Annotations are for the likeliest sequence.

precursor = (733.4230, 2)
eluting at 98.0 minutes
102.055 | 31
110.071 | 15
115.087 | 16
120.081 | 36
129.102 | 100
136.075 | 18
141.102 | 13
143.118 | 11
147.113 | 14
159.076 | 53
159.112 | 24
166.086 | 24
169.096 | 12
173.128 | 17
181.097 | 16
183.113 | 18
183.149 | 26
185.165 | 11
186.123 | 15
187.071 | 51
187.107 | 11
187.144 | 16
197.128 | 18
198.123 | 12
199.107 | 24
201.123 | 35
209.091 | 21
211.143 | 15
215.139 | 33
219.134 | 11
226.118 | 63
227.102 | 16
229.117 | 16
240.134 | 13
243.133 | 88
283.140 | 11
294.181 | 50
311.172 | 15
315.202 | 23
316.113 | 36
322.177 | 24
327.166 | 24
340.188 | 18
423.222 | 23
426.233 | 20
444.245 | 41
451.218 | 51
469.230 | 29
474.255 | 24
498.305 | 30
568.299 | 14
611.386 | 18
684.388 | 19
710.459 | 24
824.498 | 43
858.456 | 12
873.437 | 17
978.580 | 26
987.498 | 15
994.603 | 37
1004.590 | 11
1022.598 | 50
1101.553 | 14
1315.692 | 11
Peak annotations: 219.134 y(2) +TV, 444.245 y(4) +PQ, 498.305 b(4), 611.386 b(5) +I, 710.459 b(6) +V, 824.498 b(7) +N, 1022.598 b(9) +PT, 201.123 y(2)-H2O, 426.233 y(4)-H2O, 1004.590 b(9)-H2O, 994.603 a(9)
Leading candidate: RLIDIVNPTPQTV
Chance of being right: 99%
Lower-ranked matches: nothing close
Molecular formula: C65H112N18O20 | Precursor mass error: +1.0 ppm | Explained intensity: 19% | Cleavages seen: 6 of 12 | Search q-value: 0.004 | Source protein: Small ribosomal subunit protein uS10 (rpsJ, P21471) | Species: Bacillus subtilis | Measured neutral mass: 1464.831 Da | Cleavage: one end was not made by the enzyme

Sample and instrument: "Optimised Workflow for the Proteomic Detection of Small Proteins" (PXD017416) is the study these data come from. Sample origin: Bacillus subtilis subsp. subtilis str. 168. Experimental condition: strain: 168 trp+; material: cells (intracellular proteins); extract: Lys-C digest; method: Q Exactive, HCD. The experiment used HCD for fragmentation.